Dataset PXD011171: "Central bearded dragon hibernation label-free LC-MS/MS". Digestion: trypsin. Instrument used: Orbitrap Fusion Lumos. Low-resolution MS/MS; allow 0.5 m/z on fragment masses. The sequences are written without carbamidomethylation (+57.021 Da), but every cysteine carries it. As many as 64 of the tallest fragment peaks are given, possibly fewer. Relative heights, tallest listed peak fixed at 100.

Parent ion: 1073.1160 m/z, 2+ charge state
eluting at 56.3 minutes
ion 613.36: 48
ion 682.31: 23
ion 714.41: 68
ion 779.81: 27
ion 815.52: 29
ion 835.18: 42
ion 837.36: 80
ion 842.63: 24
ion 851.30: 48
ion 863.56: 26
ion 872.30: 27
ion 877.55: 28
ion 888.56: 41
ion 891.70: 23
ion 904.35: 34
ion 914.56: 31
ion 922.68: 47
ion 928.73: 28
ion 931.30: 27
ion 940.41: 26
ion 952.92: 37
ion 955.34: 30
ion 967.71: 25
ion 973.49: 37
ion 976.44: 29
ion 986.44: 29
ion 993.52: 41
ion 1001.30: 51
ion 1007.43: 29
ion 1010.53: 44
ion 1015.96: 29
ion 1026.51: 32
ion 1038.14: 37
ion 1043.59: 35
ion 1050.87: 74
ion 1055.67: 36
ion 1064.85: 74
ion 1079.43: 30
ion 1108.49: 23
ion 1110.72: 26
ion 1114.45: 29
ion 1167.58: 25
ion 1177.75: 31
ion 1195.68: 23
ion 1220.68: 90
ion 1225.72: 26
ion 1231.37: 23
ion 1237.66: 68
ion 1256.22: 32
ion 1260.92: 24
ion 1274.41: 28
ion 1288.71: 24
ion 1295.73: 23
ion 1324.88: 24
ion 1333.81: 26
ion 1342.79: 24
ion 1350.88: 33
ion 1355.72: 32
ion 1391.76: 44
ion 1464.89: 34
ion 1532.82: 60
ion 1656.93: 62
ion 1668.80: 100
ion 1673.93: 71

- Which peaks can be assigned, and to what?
  613.36 [y5+], 1237.66 [y10+], 1350.88 [y11+ +I], 1673.93 [y14+ +PIL], 682.31 [b7+], 1532.82 [b14+], 815.52 [b15++ +P], 993.52 [y8-H2O+]

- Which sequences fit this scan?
    SIVATPILIPENQRPPFPR | 99%

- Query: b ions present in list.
  b7, b14 and b15.

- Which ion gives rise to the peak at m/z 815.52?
  m/z: 815.52 | Ion: b15++ | Description: the first 15 residues (SIVATPILIPENQRP), charge 2+

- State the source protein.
  Cadherin-13 (CDH13, A0A6J0UAB1), residues 140 to 158.

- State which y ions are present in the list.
  y5, y10, y11 and y14.